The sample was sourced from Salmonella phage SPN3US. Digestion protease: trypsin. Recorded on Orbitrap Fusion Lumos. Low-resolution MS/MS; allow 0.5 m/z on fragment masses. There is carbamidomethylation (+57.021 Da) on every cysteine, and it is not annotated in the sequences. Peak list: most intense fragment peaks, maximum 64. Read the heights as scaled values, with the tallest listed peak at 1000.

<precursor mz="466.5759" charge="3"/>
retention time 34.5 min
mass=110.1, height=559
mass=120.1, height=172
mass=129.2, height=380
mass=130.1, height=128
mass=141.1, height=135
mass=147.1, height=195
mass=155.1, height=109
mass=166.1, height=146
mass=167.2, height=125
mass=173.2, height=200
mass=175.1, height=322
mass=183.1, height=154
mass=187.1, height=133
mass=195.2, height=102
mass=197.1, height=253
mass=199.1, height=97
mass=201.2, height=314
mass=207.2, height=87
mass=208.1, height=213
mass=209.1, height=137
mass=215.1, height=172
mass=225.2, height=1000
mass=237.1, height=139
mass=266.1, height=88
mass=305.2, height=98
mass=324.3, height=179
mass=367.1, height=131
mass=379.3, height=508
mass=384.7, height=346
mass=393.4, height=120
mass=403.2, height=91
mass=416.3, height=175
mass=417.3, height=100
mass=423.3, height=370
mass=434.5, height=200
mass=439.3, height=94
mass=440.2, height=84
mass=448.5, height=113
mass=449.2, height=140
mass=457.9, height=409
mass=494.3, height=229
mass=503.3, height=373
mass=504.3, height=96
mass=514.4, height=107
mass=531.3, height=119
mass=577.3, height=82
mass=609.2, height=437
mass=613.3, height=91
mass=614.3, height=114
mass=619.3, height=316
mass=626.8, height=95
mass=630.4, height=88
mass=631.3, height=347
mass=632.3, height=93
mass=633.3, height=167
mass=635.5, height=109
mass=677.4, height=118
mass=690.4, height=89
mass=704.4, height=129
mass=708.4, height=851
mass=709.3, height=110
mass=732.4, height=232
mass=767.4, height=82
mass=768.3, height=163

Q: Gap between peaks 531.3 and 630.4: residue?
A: The two peaks differ by 99.1; this matches valine (V), residue mass 99.1.

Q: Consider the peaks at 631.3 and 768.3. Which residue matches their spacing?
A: The spacing of 137.0 matches histidine (H), whose residue mass is 137.1.

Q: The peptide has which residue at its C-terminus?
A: Arginine, i.e. R.

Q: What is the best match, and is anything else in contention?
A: KGETDVHQSALGR
Certainty: 99%

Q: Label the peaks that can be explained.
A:
immonium H	110.1
y1+	175.1
y2-NH3+	215.1
b5++	266.1
y4+ or b4+	416.3
y8++	434.5
b8++	448.5
y5+	503.3
y5+ isotope	504.3
b5+	531.3
b6+	630.4
y6+	631.3
y6+ isotope	632.3
y12++	635.5
b7+	767.4
y7+	768.3

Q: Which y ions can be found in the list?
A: y1, y5, y6, y7, y8 and y12.